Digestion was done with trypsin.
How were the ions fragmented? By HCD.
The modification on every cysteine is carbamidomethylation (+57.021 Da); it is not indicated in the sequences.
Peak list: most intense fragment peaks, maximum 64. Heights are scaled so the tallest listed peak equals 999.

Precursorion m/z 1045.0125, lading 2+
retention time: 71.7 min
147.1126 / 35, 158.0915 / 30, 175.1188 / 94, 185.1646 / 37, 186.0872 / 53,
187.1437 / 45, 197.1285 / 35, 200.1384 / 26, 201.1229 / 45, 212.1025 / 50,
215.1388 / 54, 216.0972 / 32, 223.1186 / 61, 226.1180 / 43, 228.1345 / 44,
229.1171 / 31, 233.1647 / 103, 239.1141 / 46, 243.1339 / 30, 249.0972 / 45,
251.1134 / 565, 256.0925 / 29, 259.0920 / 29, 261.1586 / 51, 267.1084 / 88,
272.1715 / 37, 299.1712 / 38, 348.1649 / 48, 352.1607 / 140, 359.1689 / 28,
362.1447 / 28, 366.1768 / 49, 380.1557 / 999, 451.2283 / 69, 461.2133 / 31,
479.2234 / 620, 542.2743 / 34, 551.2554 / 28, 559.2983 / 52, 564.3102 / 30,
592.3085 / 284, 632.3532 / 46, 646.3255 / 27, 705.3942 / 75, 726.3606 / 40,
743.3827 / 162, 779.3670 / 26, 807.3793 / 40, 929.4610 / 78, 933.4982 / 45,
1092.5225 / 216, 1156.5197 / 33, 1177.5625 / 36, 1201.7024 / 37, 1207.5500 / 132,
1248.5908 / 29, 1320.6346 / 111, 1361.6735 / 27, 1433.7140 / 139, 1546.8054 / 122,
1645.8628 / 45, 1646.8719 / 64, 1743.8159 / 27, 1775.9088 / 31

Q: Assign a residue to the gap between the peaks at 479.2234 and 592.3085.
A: The residue mass of leucine or isoleucine (L/I) is 113.0841, which matches the gap of 113.0851.

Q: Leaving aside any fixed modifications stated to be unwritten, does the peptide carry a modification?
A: Yes. Modification list: acetylation on the N-terminus and oxidation on M16.

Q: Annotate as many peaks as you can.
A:
m/z 380.1557: b3
m/z 479.2234: b4
m/z 251.1134: b2
m/z 592.3085: b5
m/z 1092.5225: y9-CH4SO
m/z 743.3827: y7-CH4SO
m/z 352.1607: a3
m/z 1433.7140: y12-CH4SO
m/z 1207.5500: y10-CH4SO
m/z 1546.8054: y13-CH4SO
m/z 1320.6346: y11-CH4SO
m/z 175.1188: y1
m/z 267.1084: int. HE
m/z 929.4610: y8-CH4SO
m/z 705.3942: b6
m/z 451.2283: a4
m/z 1646.8719: y14-CH4SO 13C
m/z 223.1186: a2
m/z 559.2983: y5-CH4SO
m/z 366.1768: int. HEV
m/z 348.1649: int. HEV-H2O
m/z 239.1141: int. HE-CO
m/z 249.0972: int. HE-H2O
m/z 933.4982: b8
m/z 1645.8628: y14-CH4SO
m/z 201.1229: int. EV-CO
m/z 807.3793: y7
m/z 1156.5197: y9
m/z 461.2133: b4-H2O
m/z 229.1171: int. EV
m/z 158.0915: y1-NH3
m/z 564.3102: a5
m/z 362.1447: b3-H2O
m/z 646.3255: y6-CH4SO

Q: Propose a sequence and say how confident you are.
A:
1) (ac)-AHEVILLDYWPSPFGM(ox)R (0.95)

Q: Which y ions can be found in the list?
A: y1, y7 and y9.

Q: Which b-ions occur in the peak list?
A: b2, b3, b4, b5, b6 and b8.

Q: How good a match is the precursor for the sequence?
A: That is an error of -1.6 ppm, since the calculated m/z is 1045.0142.

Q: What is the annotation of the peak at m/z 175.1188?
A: The identity of the m/z 175.1188 peak is y1: the last residue (R), charge 1+.